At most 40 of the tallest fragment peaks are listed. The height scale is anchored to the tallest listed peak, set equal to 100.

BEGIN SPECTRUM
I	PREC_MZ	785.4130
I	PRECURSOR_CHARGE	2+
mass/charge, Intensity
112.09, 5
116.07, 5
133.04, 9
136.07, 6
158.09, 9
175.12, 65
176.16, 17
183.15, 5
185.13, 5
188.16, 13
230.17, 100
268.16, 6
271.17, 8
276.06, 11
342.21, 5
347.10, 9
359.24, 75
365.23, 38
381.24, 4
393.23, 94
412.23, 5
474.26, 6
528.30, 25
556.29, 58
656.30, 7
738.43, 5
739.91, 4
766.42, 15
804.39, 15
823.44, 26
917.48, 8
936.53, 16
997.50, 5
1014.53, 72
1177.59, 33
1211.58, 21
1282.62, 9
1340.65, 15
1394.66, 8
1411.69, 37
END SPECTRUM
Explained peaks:
175.12: y1
359.24: y3
474.26: y4
804.39: y7
917.48: y8
1014.53: y9
1177.59: y10
393.23: b1
556.29: b2
766.42: b4
823.44: b5
936.53: b6
1211.58: b8
1282.62: b9
158.09: y1-NH3
271.17: y2-NH3
342.21: y3-NH3
997.50: y9-NH3
365.23: a1
528.30: a2
738.43: a4
185.13: AI internal
268.16: PLG internal
276.06: C(+57.02)D internal
347.10: C(+57.02)DA internal
381.24: PLGL internal
656.30: PLGLC(+57.02)D internal
112.09: R-NH3 immonium
133.04: C(cam) immonium
136.07: Y immonium
230.17: cleaved tag
Ranked matches: {"(+229.16)-YYPLGLC(+57.02)DAIR": "secure, 99%"}
Modifications: a TMT 6/10/11-plex tag on the N-terminus and carbamidomethylation on C7 | Formula: C69[13C]4H113N16[15N]O19S | Calculated monoisotopic mass: 1568.8224 Da | Error: -7.0 ppm | Intensity explained: 88% | Taxon: Nematostella vectensis | Observed mass: 1568.811 Da | Order not shown by the fragments: none

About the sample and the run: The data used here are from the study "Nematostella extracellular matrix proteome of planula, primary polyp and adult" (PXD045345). The biological source of the sample is Nematostella vectensis. Sample details: material: decellularized mesoglea (extracellular matrix). The digestion used trypsin. The instrument in this experiment was Q Exactive.